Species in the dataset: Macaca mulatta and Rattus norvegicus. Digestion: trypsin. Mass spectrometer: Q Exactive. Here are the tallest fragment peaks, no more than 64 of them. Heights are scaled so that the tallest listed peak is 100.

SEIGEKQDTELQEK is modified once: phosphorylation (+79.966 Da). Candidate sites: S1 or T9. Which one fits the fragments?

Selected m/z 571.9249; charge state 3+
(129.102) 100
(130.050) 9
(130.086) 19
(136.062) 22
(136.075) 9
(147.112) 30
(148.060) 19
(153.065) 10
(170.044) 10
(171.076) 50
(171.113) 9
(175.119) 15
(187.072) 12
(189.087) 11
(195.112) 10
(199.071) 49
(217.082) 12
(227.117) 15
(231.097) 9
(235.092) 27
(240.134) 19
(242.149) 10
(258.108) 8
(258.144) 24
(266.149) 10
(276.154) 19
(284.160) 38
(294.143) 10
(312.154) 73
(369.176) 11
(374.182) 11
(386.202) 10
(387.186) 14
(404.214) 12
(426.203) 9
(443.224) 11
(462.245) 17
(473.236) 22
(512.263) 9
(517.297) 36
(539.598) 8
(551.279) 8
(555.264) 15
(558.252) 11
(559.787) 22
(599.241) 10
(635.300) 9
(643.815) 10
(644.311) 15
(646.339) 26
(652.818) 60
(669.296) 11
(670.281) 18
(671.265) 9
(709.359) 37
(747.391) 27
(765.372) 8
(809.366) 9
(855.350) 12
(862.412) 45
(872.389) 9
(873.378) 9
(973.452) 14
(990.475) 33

Answer: S1 (S[+79.9663]EIGEKQDTELQEK). Compatible with y11²⁺ at 652.818, y12²⁺ at 709.359 and y7 at 862.412: S1. Not compatible: T9.

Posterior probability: 99%
Matched peaks: 129.102 y1-H2O | 312.154 b3-H3PO4 | 652.818 y11²⁺ | 199.071 b2-H3PO4 | 862.412 y7 | 709.359 y12²⁺ | 517.297 y4 | 990.475 y8 | 147.112 y1 | 747.391 y6 | 646.339 y5 | 258.144 y2-H2O | 559.787 y9²⁺ | 473.236 KQDT internal | 130.086 y1-NH3 | 276.154 y2 | 644.311 y11-NH3²⁺ | 973.452 y8-NH3 | 387.186 y3-NH3 | 217.082 DT internal | 404.214 y3 | 187.072 GE internal | 369.176 b4-H3PO4 | 443.224 GEKQ internal | 189.087 DT-CO internal | 643.815 y11-H2O²⁺ | 599.241 b10²⁺ | 386.202 y3-H2O | 242.149 LQ internal | 171.113 IG internal | 231.097 TE internal | 765.372 y13-NH3²⁺ | 258.108 QE internal | 551.279 y9-NH3²⁺